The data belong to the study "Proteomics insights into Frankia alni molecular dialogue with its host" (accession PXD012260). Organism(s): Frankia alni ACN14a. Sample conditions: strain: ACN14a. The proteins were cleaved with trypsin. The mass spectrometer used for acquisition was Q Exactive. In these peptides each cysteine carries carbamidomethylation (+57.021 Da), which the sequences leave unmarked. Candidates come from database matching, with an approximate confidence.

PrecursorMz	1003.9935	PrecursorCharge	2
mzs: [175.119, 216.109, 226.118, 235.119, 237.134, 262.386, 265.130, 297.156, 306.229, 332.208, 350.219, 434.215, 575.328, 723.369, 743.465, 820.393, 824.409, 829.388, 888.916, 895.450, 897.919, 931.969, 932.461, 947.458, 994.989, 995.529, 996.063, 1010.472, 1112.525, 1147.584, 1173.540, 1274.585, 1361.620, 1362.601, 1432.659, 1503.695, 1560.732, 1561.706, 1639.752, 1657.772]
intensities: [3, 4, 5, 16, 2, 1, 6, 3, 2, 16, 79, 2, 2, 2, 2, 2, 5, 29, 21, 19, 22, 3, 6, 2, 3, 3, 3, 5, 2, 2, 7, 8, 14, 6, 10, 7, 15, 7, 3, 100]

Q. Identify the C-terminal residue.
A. That is arginine (R).

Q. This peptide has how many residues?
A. A total of 20 residues.

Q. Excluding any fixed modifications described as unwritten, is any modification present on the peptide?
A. No, nothing to report.

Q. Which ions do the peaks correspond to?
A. y17 (1657.772), b3 (350.219), y17^2 (829.388), y18^2 (897.919), y18-H2O^2 (888.916), y9 (895.450), b3-H2O (332.208), int HP (235.119), y16 (1560.732), y13 (1361.620), y14 (1432.659), y12 (1274.585), y11 (1173.540), y15 (1503.695), y10 (1010.472), int PGA (226.118), y8 (824.409), y1 (175.119), y17-H2O (1639.752), int PGAA (297.156), precursor-H2O^2 (994.989), b6 (575.328), y19^2 (947.458), int VH (237.134), y7 (723.369), y17-H2O^2 (820.393)

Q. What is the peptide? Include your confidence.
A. LVHPGAASTYDATTTTTGSR - 99%

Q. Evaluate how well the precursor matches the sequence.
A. Calc. m/z 1003.9925, error +1.0 ppm.